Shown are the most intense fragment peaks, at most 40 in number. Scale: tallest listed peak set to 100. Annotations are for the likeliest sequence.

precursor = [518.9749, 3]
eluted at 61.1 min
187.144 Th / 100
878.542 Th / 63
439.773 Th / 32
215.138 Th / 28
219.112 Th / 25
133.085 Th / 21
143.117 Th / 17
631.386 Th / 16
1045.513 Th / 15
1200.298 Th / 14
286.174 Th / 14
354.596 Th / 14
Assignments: y8 = 878.542; y8^2+ = 439.773; b2 = 215.138; b3 = 286.174; a2 = 187.144; internal AF = 219.112
Sequences that fit:
- TLAFMLPALVHITK	0.60
Precursor neutral mass: 1553.903 Da

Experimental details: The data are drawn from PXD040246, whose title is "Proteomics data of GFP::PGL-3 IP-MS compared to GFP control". Species of origin: Caenorhabditis elegans. The sample was digested using trypsin. Instrument = Orbitrap Exploris 480; fragmentation = HCD.